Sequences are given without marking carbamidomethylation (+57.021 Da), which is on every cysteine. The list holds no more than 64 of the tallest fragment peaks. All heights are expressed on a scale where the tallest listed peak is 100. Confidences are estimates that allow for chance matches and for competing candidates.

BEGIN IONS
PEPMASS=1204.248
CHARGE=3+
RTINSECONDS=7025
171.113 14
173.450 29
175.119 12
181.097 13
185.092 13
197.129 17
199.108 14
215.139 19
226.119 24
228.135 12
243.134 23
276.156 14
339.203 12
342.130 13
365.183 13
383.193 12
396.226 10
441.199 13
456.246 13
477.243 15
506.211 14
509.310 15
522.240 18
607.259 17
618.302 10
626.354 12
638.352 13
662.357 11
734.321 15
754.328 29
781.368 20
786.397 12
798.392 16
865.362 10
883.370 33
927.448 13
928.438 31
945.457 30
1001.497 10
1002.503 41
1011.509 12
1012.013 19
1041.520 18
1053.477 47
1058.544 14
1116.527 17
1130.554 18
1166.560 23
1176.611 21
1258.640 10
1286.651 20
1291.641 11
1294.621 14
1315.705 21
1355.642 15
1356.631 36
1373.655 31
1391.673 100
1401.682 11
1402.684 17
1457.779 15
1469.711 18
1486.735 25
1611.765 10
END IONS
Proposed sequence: QIAAHGGYFIEADLPSPTMGYPGALGIEFTDDEK [0.90]
Mods: none | Intensity explained: 62% | Bond coverage: 15 of 33 | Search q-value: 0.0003 | Protein's organism: Fusobacterium nucleatum | Observed mass: 3609.722 Da
Identified fragments: 171.11 -> internal LG, 181.10 -> internal PT-H2O, 185.09 -> internal PS, 199.11 -> internal PT, 215.14 -> internal IE-CO, 226.12 -> internal PGA, 243.13 -> internal IE, 276.16 -> y2, 339.20 -> internal PGAL, 383.19 -> internal PSPT, 396.23 -> internal PGALG, 506.21 -> y4, 509.31 -> internal PGALGI, 607.26 -> y5, 618.30 -> b7-NH3, 754.33 -> y6, 781.37 -> b8-NH3, 798.39 -> b8, 865.36 -> y7-H2O, 883.37 -> y7, 927.45 -> b9-H2O, 928.44 -> b9-NH3, 945.46 -> b9, 1041.52 -> b10-NH3, 1053.48 -> y9, 1058.54 -> b10, 1166.56 -> y10, 1294.62 -> y12, 1355.64 -> b13-H2O, 1356.63 -> b13-NH3, 1373.66 -> b13, 1391.67 -> y13, 1469.71 -> b14-NH3, 1486.74 -> b14, 1611.77 -> y15

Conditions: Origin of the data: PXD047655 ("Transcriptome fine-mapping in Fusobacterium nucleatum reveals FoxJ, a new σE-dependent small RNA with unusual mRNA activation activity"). The sample was sourced from Fusobacterium nucleatum subsp. nucleatum ATCC 23726. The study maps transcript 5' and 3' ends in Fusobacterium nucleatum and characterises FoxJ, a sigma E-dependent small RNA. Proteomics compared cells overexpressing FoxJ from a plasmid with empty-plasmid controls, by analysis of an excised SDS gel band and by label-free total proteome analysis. Recorded for this sample: strain: ATCC 23726; material: cells; genome: NZ_CP028109.1. Digested with trypsin. The instrument in this experiment was Orbitrap Fusion; ions were fragmented by HCD.